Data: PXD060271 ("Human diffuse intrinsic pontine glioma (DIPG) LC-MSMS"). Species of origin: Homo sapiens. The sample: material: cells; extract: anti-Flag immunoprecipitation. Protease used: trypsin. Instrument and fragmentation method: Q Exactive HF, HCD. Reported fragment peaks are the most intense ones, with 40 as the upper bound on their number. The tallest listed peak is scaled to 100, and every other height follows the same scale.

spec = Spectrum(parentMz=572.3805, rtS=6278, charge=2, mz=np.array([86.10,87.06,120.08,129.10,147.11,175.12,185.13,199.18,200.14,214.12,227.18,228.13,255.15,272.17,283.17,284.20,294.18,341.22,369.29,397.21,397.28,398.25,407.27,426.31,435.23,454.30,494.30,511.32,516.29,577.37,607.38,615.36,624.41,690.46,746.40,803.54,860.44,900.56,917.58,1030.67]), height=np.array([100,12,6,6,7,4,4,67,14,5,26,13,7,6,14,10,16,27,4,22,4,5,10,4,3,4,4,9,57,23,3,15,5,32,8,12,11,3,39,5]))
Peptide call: LLNILGLIFK (confidence 99%)
Formula: C57H98N12O12 | Precursor error: +3.3 ppm | Share of listed intensity explained: 72% | Cleavages seen: 9 of 9 | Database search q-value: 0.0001 | Observed mass: 1142.746 Da
Ion assignments: y1 (147.11); y2 (294.18); y3 (407.27); y5 (577.37); y6 (690.46); y7 (803.54); y8 (917.58); y9 (1030.67); b2 (227.18); b3 (341.22); b4 (454.30); b6 (624.41); y1-H2O (129.10); y8-NH3 (900.56); b6-NH3 (607.38); a2 (199.18); a4 (426.31); LN-CO internal (200.14); LN internal (228.13); ILG internal (284.20); ILGL internal (397.28); Imm-L/I (86.10); Imm-N (87.06); Imm-F (120.08)